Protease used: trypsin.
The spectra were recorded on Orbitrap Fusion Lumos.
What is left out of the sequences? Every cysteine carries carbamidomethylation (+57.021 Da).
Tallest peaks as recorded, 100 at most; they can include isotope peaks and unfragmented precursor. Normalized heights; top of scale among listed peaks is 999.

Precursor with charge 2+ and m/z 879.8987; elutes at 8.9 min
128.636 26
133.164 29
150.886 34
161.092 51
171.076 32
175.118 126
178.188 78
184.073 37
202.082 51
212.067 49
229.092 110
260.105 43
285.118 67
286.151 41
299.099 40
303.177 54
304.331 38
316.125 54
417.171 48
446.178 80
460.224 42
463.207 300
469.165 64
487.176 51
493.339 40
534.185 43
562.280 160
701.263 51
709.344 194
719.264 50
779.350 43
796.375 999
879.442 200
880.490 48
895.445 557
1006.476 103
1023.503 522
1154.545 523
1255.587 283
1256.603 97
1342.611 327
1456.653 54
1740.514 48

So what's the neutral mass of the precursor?
The calculation (m/z − 1.00728) × 2 returns 1757.783 Da.

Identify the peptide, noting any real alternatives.
TSNNSTMQVSFVCQR (0.99)

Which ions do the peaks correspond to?
y6+ = 796.375; y7+ = 895.445; y9+ = 1154.545; y8+ = 1023.503; y11+ = 1342.611; y3+ = 463.207; y10+ = 1255.587; y5+ = 709.344; y4+ = 562.280; y1+ = 175.118; internal NN = 229.092; y8-NH3+ = 1006.476; y3-NH3+ = 446.178; b3-H2O+ = 285.118; y2+ = 303.177; y12+ = 1456.653; internal SNN = 316.125; internal SN = 202.082; b5-NH3+ = 487.176; a2+ = 161.092; b7-NH3+ = 719.264; b4+ = 417.171; internal MQ = 260.105; y6-NH3+ = 779.350; internal TMQV = 460.224; y2-NH3+ = 286.151; internal SN-H2O = 184.073; b2-H2O+ = 171.076

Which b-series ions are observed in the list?
b4.

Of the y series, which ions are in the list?
y1, y2, y3, y4, y5, y6, y7, y8, y9, y10, y11 and y12.